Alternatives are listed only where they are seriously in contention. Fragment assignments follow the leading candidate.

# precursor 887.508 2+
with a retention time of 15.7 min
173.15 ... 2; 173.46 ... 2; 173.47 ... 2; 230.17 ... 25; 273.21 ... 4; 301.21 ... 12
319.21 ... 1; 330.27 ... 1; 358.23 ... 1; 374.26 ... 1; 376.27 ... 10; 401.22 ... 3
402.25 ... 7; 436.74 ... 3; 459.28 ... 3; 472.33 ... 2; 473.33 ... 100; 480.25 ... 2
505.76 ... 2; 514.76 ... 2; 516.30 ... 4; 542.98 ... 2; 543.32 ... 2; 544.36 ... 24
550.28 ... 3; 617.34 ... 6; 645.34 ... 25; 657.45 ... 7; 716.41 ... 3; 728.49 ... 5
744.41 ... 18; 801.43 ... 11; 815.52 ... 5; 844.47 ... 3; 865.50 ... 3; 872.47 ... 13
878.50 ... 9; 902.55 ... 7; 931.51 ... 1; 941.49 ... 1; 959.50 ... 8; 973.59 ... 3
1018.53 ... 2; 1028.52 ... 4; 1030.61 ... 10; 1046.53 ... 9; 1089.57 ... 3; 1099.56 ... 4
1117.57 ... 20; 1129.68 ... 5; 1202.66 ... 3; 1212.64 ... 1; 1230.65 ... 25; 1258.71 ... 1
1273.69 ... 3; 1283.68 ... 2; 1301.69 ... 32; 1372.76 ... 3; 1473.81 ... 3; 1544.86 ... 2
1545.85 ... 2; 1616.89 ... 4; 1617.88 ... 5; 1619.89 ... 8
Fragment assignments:
m/z 376.27: y1
m/z 473.33: y2
m/z 544.36: y3
m/z 657.45: y4
m/z 728.49: y5
m/z 815.52: y6
m/z 902.55: y7
m/z 973.59: y8
m/z 1030.61: y9
m/z 1129.68: y10
m/z 1258.71: y11
m/z 1372.76: y13
m/z 1473.81: y14
m/z 301.21: b1
m/z 402.25: b2
m/z 459.28: b3
m/z 516.30: b4
m/z 645.34: b5
m/z 744.41: b6
m/z 801.43: b7
m/z 872.47: b8
m/z 959.50: b9
m/z 1046.53: b10
m/z 1117.57: b11
m/z 1230.65: b12
m/z 1301.69: b13
m/z 941.49: b9-H2O
m/z 1028.52: b10-H2O
m/z 1099.56: b11-H2O
m/z 1212.64: b12-H2O
m/z 1283.68: b13-H2O
m/z 273.21: a1
m/z 374.26: a2
m/z 617.34: a5
m/z 716.41: a6
m/z 844.47: a8
m/z 931.51: a9
m/z 1018.53: a10
m/z 1089.57: a11
m/z 1202.66: a12
m/z 1273.69: a13
m/z 878.50: precursor-H2O^2
m/z 230.17: whole tag
Ranking:
- (tmt)-ATGGEVGASSALAPK(tmt) 0.99
Theoretical neutral mass: 1773.0038 Da; Organism: Chaetomium thermophilum

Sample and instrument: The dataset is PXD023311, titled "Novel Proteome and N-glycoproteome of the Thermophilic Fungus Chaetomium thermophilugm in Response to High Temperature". The sample analysed here came from Thermochaetoides thermophila. Sample conditions: strain: CGMCC 3.17990; material: mycelium; medium: CCM medium; time: 3 days growth; temperature: 30, 50 and 55 °C mixed in one TMT set; fraction: 3. The proteins underwent trypsin digestion. Spectra were recorded on Q Exactive Plus using HCD fragmentation.